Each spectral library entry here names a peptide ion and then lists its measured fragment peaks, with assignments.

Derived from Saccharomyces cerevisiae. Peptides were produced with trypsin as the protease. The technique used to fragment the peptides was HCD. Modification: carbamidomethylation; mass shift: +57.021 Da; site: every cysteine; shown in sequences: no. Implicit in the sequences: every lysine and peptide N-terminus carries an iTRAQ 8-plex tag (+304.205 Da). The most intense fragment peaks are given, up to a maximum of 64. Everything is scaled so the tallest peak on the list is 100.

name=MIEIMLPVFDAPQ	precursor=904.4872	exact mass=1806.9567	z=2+
[1035.589, 10.6] [b_6]
[1007.593, 2.2] [a_6]
[922.505, 40.2] [b_5]
[921.505, 1.7]
[894.509, 3.9] [a_5]
[791.465, 62.7] [b_4]
[790.469, 1.4]
[763.470, 9.3] [a_4]
[678.381, 75.4] [b_3]
[677.377, 2.7]
[650.386, 6.9] [a_3]
[564.403, 2.1]
[549.339, 20.7] [b_2]
[530.260, 1.2] [int(PVFDA)]
[521.344, 2.9] [a_2]
[502.265, 1.7]
[469.192, 4.9]
[459.223, 9.3] [int(PVFD)]
[451.320, 4.6]
[436.254, 33.3] [b_1]
[435.251, 1.3]
[431.228, 3.7]
[423.187, 1.2]
[408.260, 8.9] [a_1]
[360.191, 2.6]
[354.165, 2.0]
[344.196, 2.7] [int(PVF)]
[334.140, 1.6] [int(FDA)]
[315.166, 4.2] [y_3]
[305.214, 6.8] [tag ion]
[288.134, 1.1]
[284.124, 1.3] [int(DAP)]
[263.103, 3.0] [int(FD)]
[245.076, 4.5]
[244.129, 100.0] [y_2]
[235.108, 1.7] [int(FD-CO)]
[233.180, 1.4]
[230.170, 3.5]
[227.102, 10.3] [y_2-NH3]
[227.066, 2.5]
[226.118, 1.7] [y_2-H2O]
[225.123, 2.7]
[211.144, 1.9] [int(LP)]
[199.108, 2.3]
[197.128, 17.6] [int(PV)]
[173.469, 9.3]
[169.133, 20.3] [int(PV-CO)]
[169.097, 2.4] [int(AP)]
[147.076, 35.7] [y_1]
$$$$
Match probability: 99%

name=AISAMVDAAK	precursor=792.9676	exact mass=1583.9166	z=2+
[1429.812, 4.2]
[1427.821, 5.1]
[1424.793, 4.8]
[1423.818, 2.8]
[1209.685, 2.9] [y_9]
[1096.596, 3.5] [y_8]
[1063.578, 7.9] [b_8]
[1009.570, 2.9] [y_7]
[992.540, 25.8] [b_7]
[951.588, 2.5]
[938.529, 5.3] [y_6]
[931.602, 4.2]
[930.594, 3.6]
[877.514, 6.0] [b_6]
[849.519, 3.1] [a_6]
[837.498, 3.4]
[818.513, 15.0]
[817.510, 11.1]
[807.489, 6.9] [y_5]
[778.445, 22.1] [b_5]
[766.462, 3.4]
[750.450, 2.8] [a_5]
[747.476, 11.2]
[746.474, 9.6]
[729.468, 3.2]
[719.481, 3.7]
[708.421, 13.0] [y_4]
[653.379, 10.4]
[647.405, 32.1] [b_4]
[633.389, 15.6]
[629.393, 6.1] [b_4-H2O]
[624.367, 3.1]
[619.410, 5.8] [a_4]
[615.378, 3.9]
[593.394, 23.0] [y_3]
[592.393, 3.4]
[589.363, 2.8]
[576.368, 20.9] [b_3]
[566.348, 3.2]
[558.355, 4.7] [b_3-H2O]
[548.373, 2.4] [a_3]
[532.341, 12.5]
[522.357, 13.6] [y_2]
[504.346, 7.6] [y_2-H2O]
[489.335, 23.6] [b_2]
[461.340, 5.1] [a_2]
[451.320, 35.1] [y_1]
[419.257, 33.1]
[391.263, 5.4]
[388.288, 7.2]
[376.251, 55.2] [b_1]
[375.248, 4.3]
[348.256, 16.7] [a_1]
[305.214, 30.7] [tag ion]
[304.230, 3.0]
[290.184, 2.6]
[254.150, 2.4]
[233.180, 11.7]
[232.177, 5.2]
[230.170, 27.0]
[179.170, 3.3]
[173.470, 33.5]
[132.148, 100.0]
[132.141, 91.7]
$$$$
Match probability: 99%